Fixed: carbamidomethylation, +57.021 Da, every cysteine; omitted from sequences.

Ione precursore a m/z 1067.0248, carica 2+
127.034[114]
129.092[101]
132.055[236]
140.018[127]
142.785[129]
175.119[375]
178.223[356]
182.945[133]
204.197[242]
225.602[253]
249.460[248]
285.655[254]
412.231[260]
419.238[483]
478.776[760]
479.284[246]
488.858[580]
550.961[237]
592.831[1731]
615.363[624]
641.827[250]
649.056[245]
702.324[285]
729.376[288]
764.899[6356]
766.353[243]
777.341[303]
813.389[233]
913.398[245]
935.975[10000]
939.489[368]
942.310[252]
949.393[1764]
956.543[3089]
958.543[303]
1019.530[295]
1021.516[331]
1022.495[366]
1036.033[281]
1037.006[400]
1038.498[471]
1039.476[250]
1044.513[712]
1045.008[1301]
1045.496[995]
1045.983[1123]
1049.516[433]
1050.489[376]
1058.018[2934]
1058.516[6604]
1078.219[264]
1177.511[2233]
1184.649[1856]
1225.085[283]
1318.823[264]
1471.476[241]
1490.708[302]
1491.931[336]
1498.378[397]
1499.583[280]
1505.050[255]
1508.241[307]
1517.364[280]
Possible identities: {"FDINDATGDLDANRPVPFR": 0.99}
Molecular formula: C93H141N27O31
Monoisotopic mass: 2132.0287 Da
Explained intensity: 70%
Backbone bonds with an ion: 9 of 18
Fragment matches: 175.119: y(1)+, 419.238: y(3)+, 592.831: y(10)++, 615.363: y(5)+, 641.827: y(11)-NH3++, 729.376: y(13)++, 764.899: y(14)++, 777.341: b(7)+, 935.975: y(17)++, 949.393: b(9)+, 956.543: y(8)+, 1058.018: precursor-H2O++, 1058.516: precursor-NH3++, 1177.511: b(11)+, 1184.649: y(10)+

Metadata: The sample: run type: standard. Peptides were fragmented with HCD. The sample consists of synthetic peptides.